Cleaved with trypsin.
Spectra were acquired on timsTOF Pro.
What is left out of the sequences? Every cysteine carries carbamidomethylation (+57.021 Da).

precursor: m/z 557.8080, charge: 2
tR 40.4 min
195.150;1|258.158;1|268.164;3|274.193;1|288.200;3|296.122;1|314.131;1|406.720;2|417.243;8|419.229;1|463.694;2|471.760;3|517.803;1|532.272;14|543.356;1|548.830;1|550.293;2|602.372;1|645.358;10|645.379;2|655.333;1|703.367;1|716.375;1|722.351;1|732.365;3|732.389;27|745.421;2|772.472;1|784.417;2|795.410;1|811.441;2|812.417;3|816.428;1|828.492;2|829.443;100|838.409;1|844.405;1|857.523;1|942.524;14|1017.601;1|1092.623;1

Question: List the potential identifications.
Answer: ATLPSLDELR [0.99]

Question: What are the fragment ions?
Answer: 288.200 -> y2, 417.243 -> y3, 532.272 -> y4, 645.358 -> y5, 732.389 -> y6, 829.443 -> y7, 942.524 -> y8, 471.760 -> y8 2+, 811.441 -> y7-H2O, 812.417 -> y7-NH3, 268.164 -> b3-H2O, 655.333 -> int PSLDEL

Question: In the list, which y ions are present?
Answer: y2, y3, y4, y5, y6, y7 and y8.

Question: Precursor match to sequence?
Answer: m/z (calc) = 557.8088; error = -1.4 ppm.

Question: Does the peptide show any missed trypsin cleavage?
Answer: None.

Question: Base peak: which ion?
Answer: The peak at m/z 829.443 is y7: the last 7 residues (PSLDELR), charge 1+.